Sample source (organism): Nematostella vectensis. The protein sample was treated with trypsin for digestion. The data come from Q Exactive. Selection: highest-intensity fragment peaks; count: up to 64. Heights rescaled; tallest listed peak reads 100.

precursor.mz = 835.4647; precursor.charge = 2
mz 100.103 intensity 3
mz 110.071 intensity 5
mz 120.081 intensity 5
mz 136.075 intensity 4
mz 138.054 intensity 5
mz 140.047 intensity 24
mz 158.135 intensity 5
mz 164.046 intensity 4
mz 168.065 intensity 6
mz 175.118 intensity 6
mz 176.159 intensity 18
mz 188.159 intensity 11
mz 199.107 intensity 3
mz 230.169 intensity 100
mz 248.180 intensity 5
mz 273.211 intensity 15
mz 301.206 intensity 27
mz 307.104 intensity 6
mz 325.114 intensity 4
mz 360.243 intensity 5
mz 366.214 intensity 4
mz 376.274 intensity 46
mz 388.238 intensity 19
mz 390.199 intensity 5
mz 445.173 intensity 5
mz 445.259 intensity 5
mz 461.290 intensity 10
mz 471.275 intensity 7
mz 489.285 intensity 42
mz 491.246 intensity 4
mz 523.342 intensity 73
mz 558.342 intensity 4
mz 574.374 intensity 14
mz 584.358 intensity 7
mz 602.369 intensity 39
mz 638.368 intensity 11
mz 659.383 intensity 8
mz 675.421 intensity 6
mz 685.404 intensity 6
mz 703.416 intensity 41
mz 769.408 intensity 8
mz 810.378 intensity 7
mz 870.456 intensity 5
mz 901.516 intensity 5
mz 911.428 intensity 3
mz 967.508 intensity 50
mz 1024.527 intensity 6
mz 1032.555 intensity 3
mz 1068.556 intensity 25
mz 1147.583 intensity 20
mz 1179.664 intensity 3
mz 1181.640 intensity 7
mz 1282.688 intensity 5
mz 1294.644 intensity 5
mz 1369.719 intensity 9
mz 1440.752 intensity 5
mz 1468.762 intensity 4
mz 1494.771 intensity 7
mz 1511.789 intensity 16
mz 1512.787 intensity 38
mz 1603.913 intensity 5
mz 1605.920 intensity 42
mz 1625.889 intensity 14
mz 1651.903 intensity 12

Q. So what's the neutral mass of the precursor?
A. The calculation (m/z − 1.00728) × 2 returns 1668.915 Da.

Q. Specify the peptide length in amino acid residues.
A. Peptide length = 11 residues.

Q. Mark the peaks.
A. 376.274 [y1], 523.342 [y2], 638.368 [y3], 769.408 [y4], 870.456 [y5], 967.508 [y6], 1068.556 [y7], 1181.640 [y8], 1282.688 [y9], 1369.719 [y10], 301.206 [b1], 388.238 [b2], 489.285 [b3], 602.369 [b4], 703.416 [b5], 901.516 [b7], 1032.555 [b8], 1147.583 [b9], 1294.644 [b10], 471.275 [b3-H2O], 584.358 [b4-H2O], 685.404 [b5-H2O], 273.211 [a1], 360.243 [a2], 461.290 [a3], 574.374 [a4], 675.421 [a5], 199.107 [int(TP)], 445.173 [int(PTMD)], 120.081 [imm. F], 230.169 [whole tag]

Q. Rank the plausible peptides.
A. [TMT6plex]-ASTITPTMDFK[TMT6plex] 0.99

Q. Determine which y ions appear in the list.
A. y1, y2, y3, y4, y5, y6, y7, y8, y9 and y10.

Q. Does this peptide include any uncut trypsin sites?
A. No missed sites.